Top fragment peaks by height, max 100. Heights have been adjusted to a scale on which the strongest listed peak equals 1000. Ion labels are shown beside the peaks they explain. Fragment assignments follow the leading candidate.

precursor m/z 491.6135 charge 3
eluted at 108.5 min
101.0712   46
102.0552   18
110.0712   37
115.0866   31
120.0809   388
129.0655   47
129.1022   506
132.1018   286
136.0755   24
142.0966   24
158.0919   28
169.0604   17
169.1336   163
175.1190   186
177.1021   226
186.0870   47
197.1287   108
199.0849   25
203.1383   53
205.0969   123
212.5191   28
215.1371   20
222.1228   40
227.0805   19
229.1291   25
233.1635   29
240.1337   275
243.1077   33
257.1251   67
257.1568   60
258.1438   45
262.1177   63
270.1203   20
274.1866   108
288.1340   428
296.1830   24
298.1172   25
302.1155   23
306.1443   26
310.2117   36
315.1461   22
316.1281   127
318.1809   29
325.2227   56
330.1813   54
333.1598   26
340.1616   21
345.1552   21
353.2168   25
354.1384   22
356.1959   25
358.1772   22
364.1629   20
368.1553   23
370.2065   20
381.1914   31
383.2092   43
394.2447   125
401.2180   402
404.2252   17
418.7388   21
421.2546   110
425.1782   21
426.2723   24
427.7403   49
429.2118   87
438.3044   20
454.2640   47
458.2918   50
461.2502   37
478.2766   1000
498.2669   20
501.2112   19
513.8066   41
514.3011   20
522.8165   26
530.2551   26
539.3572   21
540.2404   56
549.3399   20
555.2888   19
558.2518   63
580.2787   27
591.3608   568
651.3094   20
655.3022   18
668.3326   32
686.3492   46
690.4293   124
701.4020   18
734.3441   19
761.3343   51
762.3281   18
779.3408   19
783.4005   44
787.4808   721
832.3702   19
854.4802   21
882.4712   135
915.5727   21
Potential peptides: not identified
Precursor neutral mass: 1471.819 Da

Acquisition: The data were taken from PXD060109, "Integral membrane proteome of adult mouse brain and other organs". The origin of the sample is Mus musculus. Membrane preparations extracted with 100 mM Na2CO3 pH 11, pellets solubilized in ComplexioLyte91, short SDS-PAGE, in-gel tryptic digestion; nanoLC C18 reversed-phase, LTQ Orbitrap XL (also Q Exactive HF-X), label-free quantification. Experimental condition: genotype: wild type; material: spleen; extract: integral membrane fraction (carbonate-extracted); time: adult. Enzyme used for proteolysis: trypsin.